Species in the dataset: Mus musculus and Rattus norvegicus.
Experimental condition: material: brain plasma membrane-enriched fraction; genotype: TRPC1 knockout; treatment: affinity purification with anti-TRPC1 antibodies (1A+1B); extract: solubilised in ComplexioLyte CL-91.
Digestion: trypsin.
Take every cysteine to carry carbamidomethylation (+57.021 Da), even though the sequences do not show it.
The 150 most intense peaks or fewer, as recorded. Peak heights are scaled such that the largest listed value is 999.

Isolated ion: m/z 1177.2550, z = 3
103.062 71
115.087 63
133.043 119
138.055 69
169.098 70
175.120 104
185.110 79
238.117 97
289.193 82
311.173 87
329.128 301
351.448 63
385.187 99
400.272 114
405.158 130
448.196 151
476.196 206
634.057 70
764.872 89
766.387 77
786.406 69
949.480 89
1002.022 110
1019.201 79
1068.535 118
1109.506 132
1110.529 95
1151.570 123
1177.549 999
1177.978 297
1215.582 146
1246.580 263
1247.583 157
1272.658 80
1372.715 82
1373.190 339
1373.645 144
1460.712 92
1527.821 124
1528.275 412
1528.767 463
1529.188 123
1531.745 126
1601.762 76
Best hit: APCFPNVTTLQDLASGAALAATIHCYCPQLLR
Certainty: 90%
Modified residues: only the fixed ones; Formula: C154H245N43O46S3; Matched intensity: 31%; Backbone bonds with an ion: 9 of 31; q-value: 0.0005; Measured neutral mass: 3528.743 Da; Residues whose order the peaks leave open: A1-P2, P5-A20, T22-I23, Y26-L31
Assignments: b3 at 329.13; y9 at 1246.58; b4 at 476.20; y9 isotope at 1247.58; a4 at 448.20; y8 at 1109.51; int PCF at 405.16; y12 at 1531.75; imm(C(cam)) at 133.04; y1 at 175.12; y11 at 1460.71; y7 at 949.48; int PNV at 311.17; y12²⁺ at 766.39; b2 at 169.10